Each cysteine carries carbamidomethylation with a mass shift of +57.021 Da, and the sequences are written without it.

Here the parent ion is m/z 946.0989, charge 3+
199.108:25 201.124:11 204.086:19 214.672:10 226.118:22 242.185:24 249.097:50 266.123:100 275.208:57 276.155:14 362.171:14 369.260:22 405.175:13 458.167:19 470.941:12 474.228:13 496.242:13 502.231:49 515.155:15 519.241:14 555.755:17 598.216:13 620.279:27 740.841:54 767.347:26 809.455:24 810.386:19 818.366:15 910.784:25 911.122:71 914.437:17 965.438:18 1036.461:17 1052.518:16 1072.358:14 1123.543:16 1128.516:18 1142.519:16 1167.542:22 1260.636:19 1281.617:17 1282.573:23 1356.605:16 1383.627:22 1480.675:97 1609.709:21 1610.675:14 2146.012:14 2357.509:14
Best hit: HQPQEFPTYVEPTN(deam)DEICEAFRK
Conf.: 99%
Molecular formula: C125H182N32O42S; Precursor mass error: -2.2 ppm; Bond coverage: 12 of 22; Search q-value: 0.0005; Neutral mass: 2835.275 Da; Order taken from the database: H1-Q2, P3-E5, P7-T8, E16-I17, C18-K23
Fragment annotation: 199.108 = internal PT; 226.118 = internal QP; 249.097 = b2-NH3; 266.123 = b2; 362.171 = internal PTY; 405.175 = internal QEF; 474.228 = b8-H2O(2+); 502.231 = internal PQEF; 555.755 = b9-H2O(2+); 620.279 = b5; 740.841 = y12(2+); 767.347 = b6; 810.386 = y6; 965.438 = b8; 1052.518 = y8; 1128.516 = b9; 1167.542 = y9; 1282.573 = y10; 1356.605 = b11; 1383.627 = y11; 1480.675 = y12; 1609.709 = y13

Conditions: The sample was sourced from Homo sapiens. Proteolysis was carried out with trypsin. Instrument used: Q Exactive. The peak lists were processed by MaxQuant, which moves fragments of known charge to their 1+ m/z.